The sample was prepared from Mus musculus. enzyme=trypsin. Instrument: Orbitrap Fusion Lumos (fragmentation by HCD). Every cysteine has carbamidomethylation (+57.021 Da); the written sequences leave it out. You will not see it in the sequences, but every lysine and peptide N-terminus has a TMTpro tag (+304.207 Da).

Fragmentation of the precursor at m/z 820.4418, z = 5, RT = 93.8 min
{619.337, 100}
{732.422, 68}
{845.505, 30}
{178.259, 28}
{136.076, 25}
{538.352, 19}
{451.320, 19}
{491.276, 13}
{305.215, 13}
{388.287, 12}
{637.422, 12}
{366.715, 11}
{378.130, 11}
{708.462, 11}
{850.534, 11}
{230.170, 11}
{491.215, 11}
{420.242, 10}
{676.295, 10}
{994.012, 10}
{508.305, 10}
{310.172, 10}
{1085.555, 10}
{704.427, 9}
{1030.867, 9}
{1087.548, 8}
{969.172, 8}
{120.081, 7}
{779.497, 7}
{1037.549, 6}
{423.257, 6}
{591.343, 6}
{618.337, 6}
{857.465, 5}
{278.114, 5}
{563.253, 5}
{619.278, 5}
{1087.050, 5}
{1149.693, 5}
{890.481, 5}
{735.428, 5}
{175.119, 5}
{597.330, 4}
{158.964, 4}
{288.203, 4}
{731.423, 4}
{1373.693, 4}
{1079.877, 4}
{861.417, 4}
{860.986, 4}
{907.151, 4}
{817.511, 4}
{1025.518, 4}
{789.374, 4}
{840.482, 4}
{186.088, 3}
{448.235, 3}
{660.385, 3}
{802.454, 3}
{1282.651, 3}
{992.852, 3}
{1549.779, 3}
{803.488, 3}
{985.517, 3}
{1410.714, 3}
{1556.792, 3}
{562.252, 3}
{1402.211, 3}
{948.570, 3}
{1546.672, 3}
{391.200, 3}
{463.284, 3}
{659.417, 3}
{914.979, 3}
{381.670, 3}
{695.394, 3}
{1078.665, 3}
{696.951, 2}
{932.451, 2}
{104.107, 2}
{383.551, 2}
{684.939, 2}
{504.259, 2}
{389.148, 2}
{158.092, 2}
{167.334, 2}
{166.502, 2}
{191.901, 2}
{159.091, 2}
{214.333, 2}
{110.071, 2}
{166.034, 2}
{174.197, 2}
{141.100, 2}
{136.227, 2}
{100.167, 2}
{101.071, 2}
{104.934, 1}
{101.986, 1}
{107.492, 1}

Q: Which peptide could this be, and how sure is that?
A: DAQILYNAGENKWGTDEDKFTEVLCLR
How sure: highly likely
Runners-up: nothing close

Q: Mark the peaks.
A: Q immonium 101.07 | F immonium 120.08 | Y immonium 136.08 | y1-NH3 158.09 | W immonium 159.09 | y1 175.12 | int NA 186.09 | int YN 278.11 | y2 288.20 | cleaved tag 305.22 | int LYN 391.20 | b1 420.24 | y3 448.24 | a2 463.28 | b2 491.28 | a3 591.34 | b3 619.34 | y5 660.39 | a4 704.43 | b4 732.42 | y9++ 735.43 | a5 817.51 | b5 845.51 | y11++ 857.47 | y7 890.48 | y17+++ 907.15 | y12++ 914.98 | y19+++ 969.17 | y20+++ 992.85 | y14++ 994.01 | y21+++ 1030.87 | y8 1037.55 | y15++ 1087.05 | y15++ M+1 1087.55

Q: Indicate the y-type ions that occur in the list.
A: y1, y2, y3, y5, y7, y8, y9, y11, y12, y14, y15, y17, y19, y20 and y21.